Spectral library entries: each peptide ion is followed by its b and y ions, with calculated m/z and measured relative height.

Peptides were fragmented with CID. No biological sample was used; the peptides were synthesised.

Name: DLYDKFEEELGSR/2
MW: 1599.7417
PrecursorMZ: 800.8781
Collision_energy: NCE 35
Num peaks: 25
229.118 10 b2
262.151 10 y2
319.172 70 y3
391.690 10 b6^2
392.182 40 b3
432.257 150 y4
507.209 60 b4
520.732 10 b8^2
547.777 250 y9^2
561.299 190 y5
605.291 160 y10^2
635.304 30 b5
686.823 410 y11^2
690.342 260 y6
743.365 310 y12^2
782.372 160 b6
819.384 450 y7
911.415 70 b7
966.453 999 y8
1040.457 60 b8
1094.548 230 y9
1169.500 40 b9
1209.575 210 y10
1282.584 30 b10
1372.638 50 y11

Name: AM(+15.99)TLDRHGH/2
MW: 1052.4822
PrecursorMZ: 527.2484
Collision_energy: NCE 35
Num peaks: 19
156.077 190 y1
213.098 262 y2
219.080 202 b2
320.127 131 b3
350.157 190 y3
367.688 71 y6^2
418.212 725 y7^2
421.203 59 b7^2
433.212 83 b4
449.714 464 b8^2
491.730 274 y8^2
506.258 999 y4
548.238 274 b5
621.285 571 y5
704.340 238 b6
734.369 321 y6
835.417 844 y7
841.398 500 b7
898.420 725 b8

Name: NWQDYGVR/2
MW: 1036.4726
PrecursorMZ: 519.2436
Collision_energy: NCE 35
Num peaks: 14
175.119 40 y1
274.187 70 y2
301.130 330 b2
331.209 170 y3
369.182 20 y6^2
429.188 110 b3
462.222 260 y7^2
494.272 150 y4
544.215 70 b4
609.299 360 y5
707.278 40 b5
737.358 999 y6
764.300 10 b6
863.368 40 b7

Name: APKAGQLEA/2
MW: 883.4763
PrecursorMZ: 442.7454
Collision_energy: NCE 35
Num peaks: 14
169.097 30 b2
219.098 40 y2
297.192 100 b3
332.182 40 y3
333.700 30 b7^2
368.229 20 b4
398.222 999 b8^2
407.227 300 y8^2
425.251 90 b5
553.309 80 b6
588.299 60 y6
666.393 190 b7
716.394 70 y7
795.436 40 b8

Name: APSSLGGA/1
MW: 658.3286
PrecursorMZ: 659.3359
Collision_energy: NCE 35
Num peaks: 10
204.098 50 y3
256.129 100 b3
317.182 80 y4
343.161 160 b4
404.214 220 y5
456.245 999 b5
491.246 170 y6
513.267 709 b6
570.288 450 b7
588.299 440 y7

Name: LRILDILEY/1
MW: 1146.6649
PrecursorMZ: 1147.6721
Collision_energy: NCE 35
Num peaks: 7
383.277 20 b3
496.361 50 b4
611.388 999 b5
724.472 90 b6
837.556 110 b7
966.598 490 b8
1034.588 10 y8

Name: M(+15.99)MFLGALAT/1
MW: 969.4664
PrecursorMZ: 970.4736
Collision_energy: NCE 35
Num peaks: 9
426.152 20 b3
539.236 30 b4
545.329 50 y6
596.257 20 b5
667.294 190 b6
692.398 50 y7
780.378 619 b7
823.438 120 y8
851.415 999 b8

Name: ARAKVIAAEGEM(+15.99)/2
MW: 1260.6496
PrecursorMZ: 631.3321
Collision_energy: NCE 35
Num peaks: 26
228.146 30 b2
295.096 50 y2
299.183 30 b3
352.117 330 y3
355.737 20 b7^2
391.256 30 b8^2
427.278 170 b4
455.777 130 b9^2
481.160 260 y4
482.244 70 y9^2
484.288 130 b10^2
526.346 500 b5
548.809 969 b11^2
552.197 340 y5
595.814 50 y11^2
623.234 330 y6
639.430 569 b6
710.467 709 b7
736.318 320 y7
781.504 829 b8
835.387 60 y8
910.547 999 b9
963.482 30 y9
967.568 190 b10
1034.519 90 y10
1096.611 420 b11

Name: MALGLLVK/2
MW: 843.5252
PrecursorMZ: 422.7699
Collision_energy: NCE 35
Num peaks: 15
147.113 30 y1
203.085 400 b2
246.181 30 y2
316.169 140 b3
321.731 40 y6^2
357.250 10 y7^2
359.265 40 y3
373.190 30 b4
472.349 20 y4
486.274 20 b5
529.371 320 y5
599.359 30 b6
642.455 999 y6
698.427 40 b7
713.492 380 y7

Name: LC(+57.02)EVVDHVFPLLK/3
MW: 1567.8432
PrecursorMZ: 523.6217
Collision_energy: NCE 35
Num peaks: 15
274.122 100 b2
403.165 30 b3
427.197 100 b7^2
470.334 30 y4
476.731 30 b8^2
484.782 20 y8^2
502.233 20 b4
534.316 40 y9^2
583.850 170 y10^2
617.402 80 y5
648.372 999 y11^2
655.334 20 b11^2
716.328 50 b6
728.387 539 y12^2
853.529 20 y7

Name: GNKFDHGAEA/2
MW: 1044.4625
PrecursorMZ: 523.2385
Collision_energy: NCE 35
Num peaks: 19
172.072 20 b2
219.098 40 y2
300.167 20 b3
347.156 30 y4
350.164 20 b6^2
378.675 30 b7^2
414.193 60 b8^2
437.706 150 y8^2
447.235 130 b4
478.715 999 b9^2
484.215 180 y5
494.728 40 y9^2
562.262 110 b5
599.242 90 y6
699.321 220 b6
746.310 220 y7
756.342 40 b7
827.379 230 b8
874.405 60 y8